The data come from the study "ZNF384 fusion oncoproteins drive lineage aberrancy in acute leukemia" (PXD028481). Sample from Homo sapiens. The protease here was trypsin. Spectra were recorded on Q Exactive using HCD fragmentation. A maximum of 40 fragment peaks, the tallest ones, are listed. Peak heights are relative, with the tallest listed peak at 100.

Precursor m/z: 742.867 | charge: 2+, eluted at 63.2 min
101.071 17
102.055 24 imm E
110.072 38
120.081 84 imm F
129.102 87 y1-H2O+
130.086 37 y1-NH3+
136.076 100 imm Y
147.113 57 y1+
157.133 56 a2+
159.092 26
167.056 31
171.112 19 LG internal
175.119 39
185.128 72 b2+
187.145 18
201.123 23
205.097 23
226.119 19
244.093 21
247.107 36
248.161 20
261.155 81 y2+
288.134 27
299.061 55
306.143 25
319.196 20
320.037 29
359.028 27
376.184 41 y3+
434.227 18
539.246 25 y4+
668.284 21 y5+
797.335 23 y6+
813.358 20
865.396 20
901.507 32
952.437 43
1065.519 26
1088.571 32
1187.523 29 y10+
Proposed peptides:
* LALGSFVEEYN[+0.9840]NK (0.90)
* LALGSFVEEYNN[+0.9840]K (0.10)
The peaks do not settle the modification site.
Modified residues: deamidation on N11
Theoretical neutral mass: 1483.7195 Da
Bond coverage: 8 of 12
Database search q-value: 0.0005
Protein match: DDB1- and CUL4-associated factor 7 (DCAF7, P61962)
Residues: 34-46
Observed mass: 1483.719 Da
Order taken from the database: L1-A2, G4-V7